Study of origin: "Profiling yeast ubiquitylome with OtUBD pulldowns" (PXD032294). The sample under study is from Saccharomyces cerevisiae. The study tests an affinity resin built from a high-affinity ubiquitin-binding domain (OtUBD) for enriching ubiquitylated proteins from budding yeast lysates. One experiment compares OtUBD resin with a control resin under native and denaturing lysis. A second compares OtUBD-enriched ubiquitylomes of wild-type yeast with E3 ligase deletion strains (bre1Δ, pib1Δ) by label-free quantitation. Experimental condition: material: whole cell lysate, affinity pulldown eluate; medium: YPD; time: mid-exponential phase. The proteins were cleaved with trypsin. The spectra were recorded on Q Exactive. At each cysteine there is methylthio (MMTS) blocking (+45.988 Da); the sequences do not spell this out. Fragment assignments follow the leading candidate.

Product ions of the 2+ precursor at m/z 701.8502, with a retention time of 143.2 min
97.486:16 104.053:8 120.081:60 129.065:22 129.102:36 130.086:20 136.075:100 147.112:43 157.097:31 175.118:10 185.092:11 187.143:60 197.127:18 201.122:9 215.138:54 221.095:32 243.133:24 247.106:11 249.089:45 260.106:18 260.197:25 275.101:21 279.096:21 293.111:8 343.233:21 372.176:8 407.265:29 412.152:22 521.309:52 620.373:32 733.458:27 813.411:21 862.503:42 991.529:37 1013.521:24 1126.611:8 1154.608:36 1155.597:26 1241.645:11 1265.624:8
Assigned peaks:
147.112	y1
260.197	y2
407.265	y3
521.309	y4
620.373	y5
733.458	y6
862.503	y7
991.529	y8
1154.608	y9
249.089	b2
412.152	b3
129.102	y1-H2O
130.086	y1-NH3
185.092	b2-CH4SO
221.095	a2
215.138	int. EL-CO
243.133	int. EL
275.101	int. YE-H2O
293.111	int. YE
372.176	int. EEL
104.053	imm. M
120.081	imm. F
136.075	imm. Y
Putative peptide: M(ox)TYEELVNFLK
ID confidence: very strong, 99%
Modified residues: oxidation on M1
Elemental formula: C64H99N13O20S
Error: +0.6 ppm
Intensity explained: 70%
Bonds covered: 9 of 10
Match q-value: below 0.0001
Taxon: Saccharomyces cerevisiae
Precursor neutral mass: 1401.686 Da
Order not fixed by the main ion series: M1-T2